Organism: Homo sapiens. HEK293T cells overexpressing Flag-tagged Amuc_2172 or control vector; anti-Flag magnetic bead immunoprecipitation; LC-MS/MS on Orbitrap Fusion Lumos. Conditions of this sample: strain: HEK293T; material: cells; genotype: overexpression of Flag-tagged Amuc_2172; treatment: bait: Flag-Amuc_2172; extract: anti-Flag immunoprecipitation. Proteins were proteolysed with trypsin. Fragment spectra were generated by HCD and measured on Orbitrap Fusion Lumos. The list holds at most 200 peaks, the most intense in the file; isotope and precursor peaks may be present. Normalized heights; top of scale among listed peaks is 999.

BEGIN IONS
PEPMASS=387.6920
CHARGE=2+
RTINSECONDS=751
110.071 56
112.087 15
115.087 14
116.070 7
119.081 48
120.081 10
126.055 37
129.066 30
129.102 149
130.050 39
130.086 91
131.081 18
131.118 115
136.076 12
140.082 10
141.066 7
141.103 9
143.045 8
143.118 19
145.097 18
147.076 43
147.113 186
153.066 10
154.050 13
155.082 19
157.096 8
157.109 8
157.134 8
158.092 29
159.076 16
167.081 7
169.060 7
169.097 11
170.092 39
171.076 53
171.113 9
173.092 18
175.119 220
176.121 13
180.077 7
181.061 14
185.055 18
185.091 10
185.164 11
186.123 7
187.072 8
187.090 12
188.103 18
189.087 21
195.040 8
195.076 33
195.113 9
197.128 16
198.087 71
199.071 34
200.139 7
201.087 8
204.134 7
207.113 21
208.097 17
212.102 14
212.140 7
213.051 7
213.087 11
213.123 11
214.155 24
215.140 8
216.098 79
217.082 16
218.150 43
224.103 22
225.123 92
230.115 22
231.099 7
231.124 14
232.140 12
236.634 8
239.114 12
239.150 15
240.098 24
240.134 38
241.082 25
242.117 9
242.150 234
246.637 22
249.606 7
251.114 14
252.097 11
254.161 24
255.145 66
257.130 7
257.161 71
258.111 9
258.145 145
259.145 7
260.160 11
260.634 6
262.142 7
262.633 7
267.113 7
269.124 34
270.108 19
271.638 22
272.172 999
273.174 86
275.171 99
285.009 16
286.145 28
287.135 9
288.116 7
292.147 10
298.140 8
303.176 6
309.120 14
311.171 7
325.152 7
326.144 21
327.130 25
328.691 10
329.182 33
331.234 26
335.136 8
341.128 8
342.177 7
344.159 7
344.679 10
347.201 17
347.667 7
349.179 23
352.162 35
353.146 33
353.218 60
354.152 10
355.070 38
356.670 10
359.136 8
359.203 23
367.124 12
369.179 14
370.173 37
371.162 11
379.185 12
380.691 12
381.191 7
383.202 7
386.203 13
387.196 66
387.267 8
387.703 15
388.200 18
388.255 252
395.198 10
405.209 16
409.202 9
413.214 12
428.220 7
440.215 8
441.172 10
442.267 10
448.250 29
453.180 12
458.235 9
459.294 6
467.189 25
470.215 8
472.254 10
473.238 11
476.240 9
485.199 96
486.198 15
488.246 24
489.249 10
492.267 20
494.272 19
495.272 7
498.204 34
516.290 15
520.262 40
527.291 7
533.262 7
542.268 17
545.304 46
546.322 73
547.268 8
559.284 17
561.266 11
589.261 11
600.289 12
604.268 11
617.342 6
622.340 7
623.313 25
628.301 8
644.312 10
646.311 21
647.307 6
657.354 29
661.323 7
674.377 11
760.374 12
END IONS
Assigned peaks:
  175.119 y1+
  272.172 y2+
  488.246 y4+
  559.284 y5+
  646.311 y6+
  216.098 b2+
  287.135 b3+
  157.109 y1-H2O+
  158.092 y1-NH3+
  254.161 y2-H2O+
  255.145 y2-NH3+
  628.301 y6-H2O+
  198.087 b2-H2O+
  199.071 b2-NH3+
  269.124 b3-H2O+
  270.108 b3-NH3+
  370.173 b4-H2O+
  485.199 b5-H2O+
  188.103 a2+
  112.087 imm(R-NH3)
  176.121 y1+ iso1
  273.174 y2+ iso1
  486.198 b5-H2O+ iso1
  489.249 y4+ iso1
Top candidate: QSATDPR [near certain, 99%]
Formula: C30H51N11O13
Precursor mass error: +3.4 ppm
Share of listed intensity explained: 32%
Bond coverage: 5 of 6
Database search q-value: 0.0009
Measured neutral mass: 773.369 Da
Residues the ladder does not order: T4-D5